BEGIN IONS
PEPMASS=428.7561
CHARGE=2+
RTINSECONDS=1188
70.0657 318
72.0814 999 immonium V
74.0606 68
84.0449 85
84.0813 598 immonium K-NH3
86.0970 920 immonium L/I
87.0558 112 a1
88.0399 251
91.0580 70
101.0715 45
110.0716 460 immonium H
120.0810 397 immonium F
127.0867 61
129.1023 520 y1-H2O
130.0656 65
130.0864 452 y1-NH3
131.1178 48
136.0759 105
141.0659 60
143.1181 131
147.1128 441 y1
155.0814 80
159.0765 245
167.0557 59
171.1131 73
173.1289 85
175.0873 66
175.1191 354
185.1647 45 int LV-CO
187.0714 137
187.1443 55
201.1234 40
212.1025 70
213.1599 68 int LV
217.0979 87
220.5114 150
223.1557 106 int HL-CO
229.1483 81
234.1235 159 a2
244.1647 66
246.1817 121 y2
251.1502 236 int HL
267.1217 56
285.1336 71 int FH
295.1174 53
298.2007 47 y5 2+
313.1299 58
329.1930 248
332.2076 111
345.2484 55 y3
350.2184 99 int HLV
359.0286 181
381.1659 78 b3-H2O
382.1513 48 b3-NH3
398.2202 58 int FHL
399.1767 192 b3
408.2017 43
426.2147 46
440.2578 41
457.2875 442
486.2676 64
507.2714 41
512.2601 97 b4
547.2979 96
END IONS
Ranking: {"NFHLVVK": "confident"}
Formula: C41H65N11O9; Calculated monoisotopic mass: 855.4967 Da; Precursor mass error: +1.1 ppm; Intensity explained: 59%; Source protein: Rhoptry neck protein 3 (PF3D7_1252100, Q8I4R5); Organism: Plasmodium falciparum; Neutral mass: 855.498 Da

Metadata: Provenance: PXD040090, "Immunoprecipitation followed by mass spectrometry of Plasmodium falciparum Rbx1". Sample source (organism): Plasmodium falciparum 3D7. Sample details: genotype: episomal PfRbx1-myc expression; treatment: Myc-Trap immunoprecipitation; extract: anti-Myc immunoprecipitate eluate. Enzyme used for proteolysis: trypsin. Spectra were recorded on Q Exactive HF using HCD fragmentation.